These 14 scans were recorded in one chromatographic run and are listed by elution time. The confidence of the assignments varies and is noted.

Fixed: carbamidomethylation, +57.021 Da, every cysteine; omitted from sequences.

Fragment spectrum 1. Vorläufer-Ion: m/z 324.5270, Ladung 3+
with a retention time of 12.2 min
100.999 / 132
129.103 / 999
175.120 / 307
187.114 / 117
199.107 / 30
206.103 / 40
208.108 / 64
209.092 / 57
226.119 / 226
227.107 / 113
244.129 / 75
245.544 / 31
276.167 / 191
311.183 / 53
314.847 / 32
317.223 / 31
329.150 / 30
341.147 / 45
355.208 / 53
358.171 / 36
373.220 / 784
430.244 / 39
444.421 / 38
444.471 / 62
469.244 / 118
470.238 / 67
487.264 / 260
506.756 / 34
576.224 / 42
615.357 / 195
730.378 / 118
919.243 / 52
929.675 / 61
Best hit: LKDKNPTR, 99%
Theoretical neutral mass: 970.5560 Da
Share of listed intensity explained: 49%
Assignments:
100.999 / 132 [?]
129.103 / 999 [?]
175.120 / 307 [y1]
187.114 / 117 [y3(2+)]
199.107 / 30 [internal PT]
206.103 / 40 [?]
208.108 / 64 [?]
209.092 / 57 [?]
226.119 / 226 [?]
227.107 / 113 [?]
244.129 / 75 [internal KD]
245.544 / 31 [?]
276.167 / 191 [y2]
311.183 / 53 [?]
314.847 / 32 [?]
317.223 / 31 [?]
329.150 / 30 [?]
341.147 / 45 [?]
355.208 / 53 [y3-H2O]
358.171 / 36 [internal DKN]
373.220 / 784 [y3]
430.244 / 39 [?]
444.421 / 38 [?]
444.471 / 62 [?]
469.244 / 118 [?]
470.238 / 67 [y4-NH3]
487.264 / 260 [y4]
506.756 / 34 [?]
576.224 / 42 [?]
615.357 / 195 [y5]
730.378 / 118 [y6]
919.243 / 52 [?]
929.675 / 61 [?]

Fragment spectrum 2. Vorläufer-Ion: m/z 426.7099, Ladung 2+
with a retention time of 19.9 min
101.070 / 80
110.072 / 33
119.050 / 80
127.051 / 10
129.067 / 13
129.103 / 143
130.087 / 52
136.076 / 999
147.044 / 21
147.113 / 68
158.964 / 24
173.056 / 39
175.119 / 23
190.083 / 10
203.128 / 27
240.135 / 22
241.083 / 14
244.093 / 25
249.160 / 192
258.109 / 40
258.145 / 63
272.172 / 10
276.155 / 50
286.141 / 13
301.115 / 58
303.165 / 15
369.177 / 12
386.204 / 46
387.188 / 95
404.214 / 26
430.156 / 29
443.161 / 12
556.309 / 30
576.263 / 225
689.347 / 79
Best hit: YLGDQEK, 99%
Theoretical neutral mass: 851.4025 Da
Share of listed intensity explained: 87%
Assignments:
101.070 / 80 [imm(Q)]
110.072 / 33 [?]
119.050 / 80 [?]
127.051 / 10 [?]
129.067 / 13 [?]
129.103 / 143 [y1-H2O]
130.087 / 52 [y1-NH3]
136.076 / 999 [imm(Y)]
147.044 / 21 [?]
147.113 / 68 [y1]
158.964 / 24 [?]
173.056 / 39 [internal GD]
175.119 / 23 [?]
190.083 / 10 [?]
203.128 / 27 [?]
240.135 / 22 [?]
241.083 / 14 [?]
244.093 / 25 [internal DQ]
249.160 / 192 [a2]
258.109 / 40 [internal QE]
258.145 / 63 [y2-H2O]
272.172 / 10 [?]
276.155 / 50 [y2]
286.141 / 13 [internal LGD]
301.115 / 58 [internal GDQ]
303.165 / 15 [?]
369.177 / 12 [?]
386.204 / 46 [y3-H2O]
387.188 / 95 [y3-NH3]
404.214 / 26 [y3]
430.156 / 29 [internal GDQE]
443.161 / 12 [?]
556.309 / 30 [?]
576.263 / 225 [y5]
689.347 / 79 [y6]

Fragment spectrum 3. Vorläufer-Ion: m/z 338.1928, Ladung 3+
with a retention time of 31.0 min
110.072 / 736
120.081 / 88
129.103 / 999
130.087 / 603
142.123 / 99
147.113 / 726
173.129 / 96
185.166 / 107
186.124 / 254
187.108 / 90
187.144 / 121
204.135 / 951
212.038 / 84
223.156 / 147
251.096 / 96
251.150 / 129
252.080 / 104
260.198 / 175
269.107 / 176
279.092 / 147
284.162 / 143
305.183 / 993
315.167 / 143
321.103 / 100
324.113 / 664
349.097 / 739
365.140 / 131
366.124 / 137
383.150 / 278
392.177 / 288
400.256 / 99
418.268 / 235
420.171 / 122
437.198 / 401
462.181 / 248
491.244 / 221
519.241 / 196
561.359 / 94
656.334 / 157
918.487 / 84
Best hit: NMHIVLTGK, 99%
Theoretical neutral mass: 1011.5535 Da
Share of listed intensity explained: 59%
Assignments:
110.072 / 736 [imm(H)]
120.081 / 88 [?]
129.103 / 999 [y1-H2O]
130.087 / 603 [y1-NH3]
142.123 / 99 [?]
147.113 / 726 [y1]
173.129 / 96 [?]
185.166 / 107 [?]
186.124 / 254 [y2-H2O]
187.108 / 90 [y2-NH3]
187.144 / 121 [?]
204.135 / 951 [y2]
212.038 / 84 [?]
223.156 / 147 [internal HI-CO]
251.096 / 96 [?]
251.150 / 129 [internal HI]
252.080 / 104 [?]
260.198 / 175 [?]
269.107 / 176 [internal MH]
279.092 / 147 [?]
284.162 / 143 [?]
305.183 / 993 [y3]
315.167 / 143 [?]
321.103 / 100 [?]
324.113 / 664 [?]
349.097 / 739 [?]
365.140 / 131 [b3-H2O]
366.124 / 137 [b3-NH3]
383.150 / 278 [b3]
392.177 / 288 [?]
400.256 / 99 [y4-H2O]
418.268 / 235 [y4]
420.171 / 122 [?]
437.198 / 401 [?]
462.181 / 248 [?]
491.244 / 221 [?]
519.241 / 196 [?]
561.359 / 94 [?]
656.334 / 157 [?]
918.487 / 84 [?]

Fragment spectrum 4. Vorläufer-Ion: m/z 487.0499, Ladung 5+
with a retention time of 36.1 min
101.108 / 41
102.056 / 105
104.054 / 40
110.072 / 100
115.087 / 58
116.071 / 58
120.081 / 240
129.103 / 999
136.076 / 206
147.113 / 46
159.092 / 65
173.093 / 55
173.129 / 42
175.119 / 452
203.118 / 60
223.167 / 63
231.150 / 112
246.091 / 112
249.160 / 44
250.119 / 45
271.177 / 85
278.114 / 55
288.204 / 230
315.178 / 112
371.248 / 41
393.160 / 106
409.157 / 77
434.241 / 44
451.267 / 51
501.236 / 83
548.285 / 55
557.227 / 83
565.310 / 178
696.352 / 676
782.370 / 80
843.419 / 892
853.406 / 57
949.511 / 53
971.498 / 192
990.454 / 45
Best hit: IAENASIKEEEVKAHYESDLR, 90%
Theoretical neutral mass: 2430.2027 Da
Share of listed intensity explained: 21%
Assignments:
101.108 / 41 [imm(K)]
102.056 / 105 [imm(E)]
104.054 / 40 [?]
110.072 / 100 [imm(H)]
115.087 / 58 [?]
116.071 / 58 [?]
120.081 / 240 [?]
129.103 / 999 [?]
136.076 / 206 [imm(Y)]
147.113 / 46 [?]
159.092 / 65 [?]
173.093 / 55 [?]
173.129 / 42 [?]
175.119 / 452 [y1]
203.118 / 60 [?]
223.167 / 63 [?]
231.150 / 112 [?]
246.091 / 112 [?]
249.160 / 44 [?]
250.119 / 45 [?]
271.177 / 85 [y2-NH3]
278.114 / 55 [?]
288.204 / 230 [y2]
315.178 / 112 [?]
371.248 / 41 [?]
393.160 / 106 [?]
409.157 / 77 [?]
434.241 / 44 [?]
451.267 / 51 [?]
501.236 / 83 [?]
548.285 / 55 [?]
557.227 / 83 [?]
565.310 / 178 [?]
696.352 / 676 [?]
782.370 / 80 [y6]
843.419 / 892 [?]
853.406 / 57 [?]
949.511 / 53 [?]
971.498 / 192 [?]
990.454 / 45 [?]
Probably co-isolated: KFMNYLR (2+), giving y3 451.267, y4 565.310, y5 696.352, y6 843.419

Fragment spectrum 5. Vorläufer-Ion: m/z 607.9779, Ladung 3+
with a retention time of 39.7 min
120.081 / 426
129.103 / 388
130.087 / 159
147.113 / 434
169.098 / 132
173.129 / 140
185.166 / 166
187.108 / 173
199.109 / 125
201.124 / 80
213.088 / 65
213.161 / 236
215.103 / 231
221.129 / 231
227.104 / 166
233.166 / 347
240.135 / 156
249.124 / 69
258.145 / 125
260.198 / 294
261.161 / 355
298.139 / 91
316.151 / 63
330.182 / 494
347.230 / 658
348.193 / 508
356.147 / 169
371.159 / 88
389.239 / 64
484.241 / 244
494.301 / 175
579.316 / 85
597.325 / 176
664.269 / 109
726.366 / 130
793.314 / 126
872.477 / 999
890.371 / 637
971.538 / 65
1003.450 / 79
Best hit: VDTFGTETVPEEKIEK, 90%
Theoretical neutral mass: 1820.9044 Da
Share of listed intensity explained: 42%
Assignments:
120.081 / 426 [imm(F)]
129.103 / 388 [y1-H2O]
130.087 / 159 [y1-NH3]
147.113 / 434 [y1]
169.098 / 132 [?]
173.129 / 140 [?]
185.166 / 166 [?]
187.108 / 173 [a2]
199.109 / 125 [?]
201.124 / 80 [?]
213.088 / 65 [?]
213.161 / 236 [?]
215.103 / 231 [b2]
221.129 / 231 [?]
227.104 / 166 [?]
233.166 / 347 [?]
240.135 / 156 [?]
249.124 / 69 [?]
258.145 / 125 [y2-H2O]
260.198 / 294 [?]
261.161 / 355 [?]
298.139 / 91 [b3-H2O]
316.151 / 63 [b3]
330.182 / 494 [?]
347.230 / 658 [?]
348.193 / 508 [?]
356.147 / 169 [internal PEE]
371.159 / 88 [?]
389.239 / 64 [y3]
484.241 / 244 [internal PEEK]
494.301 / 175 [?]
579.316 / 85 [?]
597.325 / 176 [internal PEEKI]
664.269 / 109 [?]
726.366 / 130 [internal PEEKIE]
793.314 / 126 [?]
872.477 / 999 [y7]
890.371 / 637 [?]
971.538 / 65 [y8]
1003.450 / 79 [?]

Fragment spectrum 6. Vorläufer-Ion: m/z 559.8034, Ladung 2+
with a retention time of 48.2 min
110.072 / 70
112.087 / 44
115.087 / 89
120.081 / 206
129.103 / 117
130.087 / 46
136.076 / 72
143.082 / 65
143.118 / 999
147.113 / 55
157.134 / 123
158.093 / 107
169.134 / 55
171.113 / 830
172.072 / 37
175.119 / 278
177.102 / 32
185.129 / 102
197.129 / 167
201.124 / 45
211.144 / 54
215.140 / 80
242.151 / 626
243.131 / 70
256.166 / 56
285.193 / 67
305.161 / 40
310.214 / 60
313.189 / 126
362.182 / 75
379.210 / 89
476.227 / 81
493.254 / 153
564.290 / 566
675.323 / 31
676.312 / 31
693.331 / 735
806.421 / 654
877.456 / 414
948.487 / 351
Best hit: GLAALEANGFR, 99%
Theoretical neutral mass: 1117.5880 Da
Share of listed intensity explained: 88%
Assignments:
110.072 / 70 [?]
112.087 / 44 [imm(R-NH3)]
115.087 / 89 [internal AA-CO]
120.081 / 206 [imm(F)]
129.103 / 117 [?]
130.087 / 46 [?]
136.076 / 72 [?]
143.082 / 65 [internal AA]
143.118 / 999 [a2]
147.113 / 55 [?]
157.134 / 123 [internal LA-CO]
158.093 / 107 [y1-NH3]
169.134 / 55 [?]
171.113 / 830 [b2]
172.072 / 37 [internal NG]
175.119 / 278 [y1]
177.102 / 32 [?]
185.129 / 102 [internal LA]
197.129 / 167 [?]
201.124 / 45 [?]
211.144 / 54 [?]
215.140 / 80 [?]
242.151 / 626 [b3]
243.131 / 70 [?]
256.166 / 56 [internal LAA]
285.193 / 67 [a4]
305.161 / 40 [y2-NH3]
310.214 / 60 [?]
313.189 / 126 [b4]
362.182 / 75 [y3-NH3]
379.210 / 89 [y3]
476.227 / 81 [y4-NH3]
493.254 / 153 [y4]
564.290 / 566 [y5]
675.323 / 31 [y6-H2O]
676.312 / 31 [y6-NH3]
693.331 / 735 [y6]
806.421 / 654 [y7]
877.456 / 414 [y8]
948.487 / 351 [y9]

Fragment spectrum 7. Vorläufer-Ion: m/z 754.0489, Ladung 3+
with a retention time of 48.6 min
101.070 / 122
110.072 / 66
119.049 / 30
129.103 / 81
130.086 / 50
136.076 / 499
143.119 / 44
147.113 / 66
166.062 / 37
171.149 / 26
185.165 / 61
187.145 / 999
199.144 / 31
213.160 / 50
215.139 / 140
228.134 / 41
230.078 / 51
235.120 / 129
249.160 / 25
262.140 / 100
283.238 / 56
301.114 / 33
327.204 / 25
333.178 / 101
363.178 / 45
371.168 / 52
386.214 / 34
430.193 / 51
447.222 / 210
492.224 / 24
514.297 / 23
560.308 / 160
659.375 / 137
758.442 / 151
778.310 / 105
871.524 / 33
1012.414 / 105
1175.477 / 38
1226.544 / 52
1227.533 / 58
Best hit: TIYAPHQENGDYIVVINADK, 99%
Theoretical neutral mass: 2259.1172 Da
Share of listed intensity explained: 84%
Assignments:
101.070 / 122 [imm(Q)]
110.072 / 66 [imm(H)]
119.049 / 30 [?]
129.103 / 81 [y1-H2O]
130.086 / 50 [y1-NH3]
136.076 / 499 [imm(Y)]
143.119 / 44 [?]
147.113 / 66 [y1]
166.062 / 37 [?]
171.149 / 26 [internal VV-CO]
185.165 / 61 [internal IV-CO]
187.145 / 999 [a2]
199.144 / 31 [internal VV]
213.160 / 50 [internal IV]
215.139 / 140 [b2]
228.134 / 41 [internal IN]
230.078 / 51 [?]
235.120 / 129 [internal PH]
249.160 / 25 [?]
262.140 / 100 [y2]
283.238 / 56 [?]
301.114 / 33 [internal ENG]
327.204 / 25 [internal VIN]
333.178 / 101 [y3]
363.178 / 45 [internal PHQ]
371.168 / 52 [?]
386.214 / 34 [?]
430.193 / 51 [y4-NH3]
447.222 / 210 [y4]
492.224 / 24 [internal PHQE]
514.297 / 23 [?]
560.308 / 160 [y5]
659.375 / 137 [y6]
758.442 / 151 [y7]
778.310 / 105 [?]
871.524 / 33 [y8]
1012.414 / 105 [?]
1175.477 / 38 [?]
1226.544 / 52 [b11]
1227.533 / 58 [?]

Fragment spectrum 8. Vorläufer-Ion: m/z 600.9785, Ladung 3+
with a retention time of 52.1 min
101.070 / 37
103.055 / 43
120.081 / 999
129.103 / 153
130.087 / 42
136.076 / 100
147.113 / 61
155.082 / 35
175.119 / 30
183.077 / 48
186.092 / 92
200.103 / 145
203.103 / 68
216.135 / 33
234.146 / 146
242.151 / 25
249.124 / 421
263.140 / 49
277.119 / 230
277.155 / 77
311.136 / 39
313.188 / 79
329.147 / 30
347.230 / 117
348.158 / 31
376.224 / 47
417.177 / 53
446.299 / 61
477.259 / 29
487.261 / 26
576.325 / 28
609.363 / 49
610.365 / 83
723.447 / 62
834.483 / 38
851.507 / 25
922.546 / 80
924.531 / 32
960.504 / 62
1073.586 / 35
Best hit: FEPGFDIAGGTTLGYKK, 60%
Assignments:
101.070 / 37 [?]
103.055 / 43 [?]
120.081 / 999 [imm(F)]
129.103 / 153 [y1-H2O]
130.087 / 42 [y1-NH3]
136.076 / 100 [imm(Y)]
147.113 / 61 [y1]
155.082 / 35 [internal PG]
175.119 / 30 [?]
183.077 / 48 [?]
186.092 / 92 [?]
200.103 / 145 [?]
203.103 / 68 [internal TT]
216.135 / 33 [?]
234.146 / 146 [?]
242.151 / 25 [internal IAG]
249.124 / 421 [a2]
263.140 / 49 [?]
277.119 / 230 [b2]
277.155 / 77 [?]
311.136 / 39 [?]
313.188 / 79 [?]
329.147 / 30 [?]
347.230 / 117 [?]
348.158 / 31 [?]
376.224 / 47 [?]
417.177 / 53 [internal PGFD]
446.299 / 61 [?]
477.259 / 29 [?]
487.261 / 26 [?]
576.325 / 28 [?]
609.363 / 49 [?]
610.365 / 83 [?]
723.447 / 62 [?]
834.483 / 38 [?]
851.507 / 25 [?]
922.546 / 80 [?]
924.531 / 32 [y9]
960.504 / 62 [?]
1073.586 / 35 [?]

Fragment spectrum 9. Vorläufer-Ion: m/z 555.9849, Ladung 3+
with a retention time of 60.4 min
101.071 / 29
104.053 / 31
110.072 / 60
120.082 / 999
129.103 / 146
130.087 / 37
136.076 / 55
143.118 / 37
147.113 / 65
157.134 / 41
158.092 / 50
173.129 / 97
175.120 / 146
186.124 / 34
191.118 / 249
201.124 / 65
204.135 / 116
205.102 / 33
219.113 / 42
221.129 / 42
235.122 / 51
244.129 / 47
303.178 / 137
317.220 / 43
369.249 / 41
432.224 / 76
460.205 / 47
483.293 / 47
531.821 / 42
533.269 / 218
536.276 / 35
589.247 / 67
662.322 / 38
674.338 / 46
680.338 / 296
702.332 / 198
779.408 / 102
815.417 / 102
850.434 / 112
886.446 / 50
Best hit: AFSLANPHDAVLLLGK, 90%
Theoretical neutral mass: 1664.9250 Da
Share of listed intensity explained: 50%
Assignments:
101.071 / 29 [?]
104.053 / 31 [?]
110.072 / 60 [imm(H)]
120.082 / 999 [imm(F)]
129.103 / 146 [y1-H2O]
130.087 / 37 [y1-NH3]
136.076 / 55 [?]
143.118 / 37 [?]
147.113 / 65 [y1]
157.134 / 41 [?]
158.092 / 50 [?]
173.129 / 97 [internal SL-CO]
175.120 / 146 [?]
186.124 / 34 [y2-H2O]
191.118 / 249 [a2]
201.124 / 65 [internal SL]
204.135 / 116 [y2]
205.102 / 33 [?]
219.113 / 42 [b2]
221.129 / 42 [?]
235.122 / 51 [internal PH]
244.129 / 47 [?]
303.178 / 137 [?]
317.220 / 43 [y3]
369.249 / 41 [?]
432.224 / 76 [?]
460.205 / 47 [?]
483.293 / 47 [y9(2+)]
531.821 / 42 [y10(2+)]
533.269 / 218 [?]
536.276 / 35 [?]
589.247 / 67 [?]
662.322 / 38 [?]
674.338 / 46 [?]
680.338 / 296 [?]
702.332 / 198 [?]
779.408 / 102 [?]
815.417 / 102 [?]
850.434 / 112 [?]
886.446 / 50 [?]

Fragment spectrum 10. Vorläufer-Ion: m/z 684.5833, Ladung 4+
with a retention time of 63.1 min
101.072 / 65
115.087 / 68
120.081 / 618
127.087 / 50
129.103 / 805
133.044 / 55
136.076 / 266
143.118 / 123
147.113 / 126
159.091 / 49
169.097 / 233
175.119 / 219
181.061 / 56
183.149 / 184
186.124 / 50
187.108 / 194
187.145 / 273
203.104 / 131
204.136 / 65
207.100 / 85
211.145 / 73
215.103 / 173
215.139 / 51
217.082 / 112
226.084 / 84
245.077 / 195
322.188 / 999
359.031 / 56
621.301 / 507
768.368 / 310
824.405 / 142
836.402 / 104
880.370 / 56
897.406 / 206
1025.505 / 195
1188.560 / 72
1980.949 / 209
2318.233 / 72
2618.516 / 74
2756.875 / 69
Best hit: VDENSPLFDKTGMLYKEFPSDFR, 90%
Theoretical neutral mass: 2734.2949 Da
Share of listed intensity explained: 61%
Assignments:
101.072 / 65 [?]
115.087 / 68 [?]
120.081 / 618 [imm(F)]
127.087 / 50 [?]
129.103 / 805 [?]
133.044 / 55 [?]
136.076 / 266 [imm(Y)]
143.118 / 123 [?]
147.113 / 126 [?]
159.091 / 49 [?]
169.097 / 233 [?]
175.119 / 219 [y1]
181.061 / 56 [?]
183.149 / 184 [internal PL-CO]
186.124 / 50 [?]
187.108 / 194 [a2]
187.145 / 273 [?]
203.104 / 131 [?]
204.136 / 65 [?]
207.100 / 85 [?]
211.145 / 73 [internal PL]
215.103 / 173 [b2]
215.139 / 51 [?]
217.082 / 112 [internal DE-CO]
226.084 / 84 [?]
245.077 / 195 [internal DE]
322.188 / 999 [y2]
359.031 / 56 [?]
621.301 / 507 [y5]
768.368 / 310 [y6]
824.405 / 142 [?]
836.402 / 104 [?]
880.370 / 56 [?]
897.406 / 206 [y7]
1025.505 / 195 [y8]
1188.560 / 72 [y9]
1980.949 / 209 [y16]
2318.233 / 72 [?]
2618.516 / 74 [?]
2756.875 / 69 [?]

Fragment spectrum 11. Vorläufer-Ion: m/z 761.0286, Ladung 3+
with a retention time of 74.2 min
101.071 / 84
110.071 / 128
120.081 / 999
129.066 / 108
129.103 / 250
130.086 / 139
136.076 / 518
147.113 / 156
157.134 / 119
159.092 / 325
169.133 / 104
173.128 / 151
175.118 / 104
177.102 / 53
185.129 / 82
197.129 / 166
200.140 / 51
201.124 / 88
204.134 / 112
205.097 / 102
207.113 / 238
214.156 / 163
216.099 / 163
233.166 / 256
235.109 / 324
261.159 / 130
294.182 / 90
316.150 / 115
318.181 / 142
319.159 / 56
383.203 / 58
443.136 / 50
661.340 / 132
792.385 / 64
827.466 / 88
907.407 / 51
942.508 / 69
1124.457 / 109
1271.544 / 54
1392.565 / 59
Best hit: SIQEGIPVWFGCDMGQMVAR, 90%
Theoretical neutral mass: 2280.0490 Da
Share of listed intensity explained: 35%
Assignments:
101.071 / 84 [imm(Q)]
110.071 / 128 [?]
120.081 / 999 [imm(F)]
129.066 / 108 [?]
129.103 / 250 [?]
130.086 / 139 [?]
136.076 / 518 [?]
147.113 / 156 [?]
157.134 / 119 [?]
159.092 / 325 [imm(W)]
169.133 / 104 [?]
173.128 / 151 [a2]
175.118 / 104 [y1]
177.102 / 53 [?]
185.129 / 82 [?]
197.129 / 166 [?]
200.140 / 51 [?]
201.124 / 88 [b2]
204.134 / 112 [?]
205.097 / 102 [?]
207.113 / 238 [?]
214.156 / 163 [?]
216.099 / 163 [?]
233.166 / 256 [?]
235.109 / 324 [?]
261.159 / 130 [?]
294.182 / 90 [?]
316.150 / 115 [?]
318.181 / 142 [?]
319.159 / 56 [?]
383.203 / 58 [?]
443.136 / 50 [?]
661.340 / 132 [y6]
792.385 / 64 [y7]
827.466 / 88 [?]
907.407 / 51 [y8]
942.508 / 69 [?]
1124.457 / 109 [y10]
1271.544 / 54 [y11]
1392.565 / 59 [?]

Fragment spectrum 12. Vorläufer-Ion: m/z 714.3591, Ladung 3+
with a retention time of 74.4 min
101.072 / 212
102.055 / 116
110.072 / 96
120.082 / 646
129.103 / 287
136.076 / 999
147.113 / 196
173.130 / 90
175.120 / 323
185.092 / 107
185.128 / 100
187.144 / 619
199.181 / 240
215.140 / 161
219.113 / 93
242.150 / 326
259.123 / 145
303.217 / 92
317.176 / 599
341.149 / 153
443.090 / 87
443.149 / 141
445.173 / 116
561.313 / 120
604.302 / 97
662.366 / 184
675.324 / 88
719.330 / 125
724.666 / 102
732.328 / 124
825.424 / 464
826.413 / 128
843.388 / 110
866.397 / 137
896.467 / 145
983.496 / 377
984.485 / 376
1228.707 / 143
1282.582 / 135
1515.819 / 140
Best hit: TIWEETTPSISAYTSLWR, 90%
Theoretical neutral mass: 2140.0477 Da
Share of listed intensity explained: 42%
Assignments:
101.072 / 212 [?]
102.055 / 116 [imm(E)]
110.072 / 96 [?]
120.082 / 646 [?]
129.103 / 287 [?]
136.076 / 999 [imm(Y)]
147.113 / 196 [?]
173.130 / 90 [?]
175.120 / 323 [y1]
185.092 / 107 [?]
185.128 / 100 [?]
187.144 / 619 [a2]
199.181 / 240 [?]
215.140 / 161 [b2]
219.113 / 93 [?]
242.150 / 326 [?]
259.123 / 145 [?]
303.217 / 92 [?]
317.176 / 599 [?]
341.149 / 153 [?]
443.090 / 87 [?]
443.149 / 141 [?]
445.173 / 116 [internal WEE]
561.313 / 120 [y4]
604.302 / 97 [?]
662.366 / 184 [y5]
675.324 / 88 [?]
719.330 / 125 [?]
724.666 / 102 [?]
732.328 / 124 [?]
825.424 / 464 [y6]
826.413 / 128 [?]
843.388 / 110 [b7-H2O]
866.397 / 137 [?]
896.467 / 145 [y7]
983.496 / 377 [y8]
984.485 / 376 [?]
1228.707 / 143 [?]
1282.582 / 135 [?]
1515.819 / 140 [?]

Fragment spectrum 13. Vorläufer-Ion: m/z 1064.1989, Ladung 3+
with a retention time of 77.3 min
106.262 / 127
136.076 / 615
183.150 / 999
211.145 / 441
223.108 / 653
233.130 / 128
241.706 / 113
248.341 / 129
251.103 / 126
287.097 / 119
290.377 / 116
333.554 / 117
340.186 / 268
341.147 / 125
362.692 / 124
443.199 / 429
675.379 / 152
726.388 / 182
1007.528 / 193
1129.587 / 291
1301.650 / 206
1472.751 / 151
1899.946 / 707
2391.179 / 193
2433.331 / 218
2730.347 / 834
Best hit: SYPIESQEMLLGYLDREGFSVTQATLSR, 60%
Assignments:
106.262 / 127 [?]
136.076 / 615 [imm(Y)]
183.150 / 999 [internal PI-CO]
211.145 / 441 [internal PI]
223.108 / 653 [a2]
233.130 / 128 [?]
241.706 / 113 [?]
248.341 / 129 [?]
251.103 / 126 [b2]
287.097 / 119 [?]
290.377 / 116 [?]
333.554 / 117 [?]
340.186 / 268 [internal PIE]
341.147 / 125 [?]
362.692 / 124 [?]
443.199 / 429 [?]
675.379 / 152 [y6]
726.388 / 182 [y13(2+)]
1007.528 / 193 [?]
1129.587 / 291 [?]
1301.650 / 206 [?]
1472.751 / 151 [?]
1899.946 / 707 [y17]
2391.179 / 193 [?]
2433.331 / 218 [?]
2730.347 / 834 [y24]

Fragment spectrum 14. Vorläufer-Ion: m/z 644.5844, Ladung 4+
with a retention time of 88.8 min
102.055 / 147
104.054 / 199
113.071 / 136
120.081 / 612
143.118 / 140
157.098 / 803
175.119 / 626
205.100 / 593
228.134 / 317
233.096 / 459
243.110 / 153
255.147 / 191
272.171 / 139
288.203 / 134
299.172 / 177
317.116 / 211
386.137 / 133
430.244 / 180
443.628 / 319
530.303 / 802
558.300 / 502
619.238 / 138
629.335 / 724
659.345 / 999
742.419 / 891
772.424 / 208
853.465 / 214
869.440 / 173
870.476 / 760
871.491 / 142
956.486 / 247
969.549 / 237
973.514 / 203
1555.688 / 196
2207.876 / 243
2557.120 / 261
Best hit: TMMMAAIESATGIINAVQIAQASPR, 90%
Theoretical neutral mass: 2574.2968 Da
Share of listed intensity explained: 52%
Assignments:
102.055 / 147 [imm(E)]
104.054 / 199 [imm(M)]
113.071 / 136 [?]
120.081 / 612 [?]
143.118 / 140 [?]
157.098 / 803 [?]
175.119 / 626 [y1]
205.100 / 593 [a2]
228.134 / 317 [internal IN]
233.096 / 459 [b2]
243.110 / 153 [?]
255.147 / 191 [y2-NH3]
272.171 / 139 [y2]
288.203 / 134 [?]
299.172 / 177 [internal INA]
317.116 / 211 [?]
386.137 / 133 [?]
430.244 / 180 [y4]
443.628 / 319 [?]
530.303 / 802 [?]
558.300 / 502 [y5]
619.238 / 138 [b6-H2O]
629.335 / 724 [y6]
659.345 / 999 [?]
742.419 / 891 [y7]
772.424 / 208 [?]
853.465 / 214 [y8-NH3]
869.440 / 173 [?]
870.476 / 760 [y8]
871.491 / 142 [?]
956.486 / 247 [?]
969.549 / 237 [y9]
973.514 / 203 [?]
1555.688 / 196 [?]
2207.876 / 243 [?]
2557.120 / 261 [?]

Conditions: Recorded for this sample: material: cell pellet. Cleavage enzyme: trypsin. MS instrument: Q Exactive.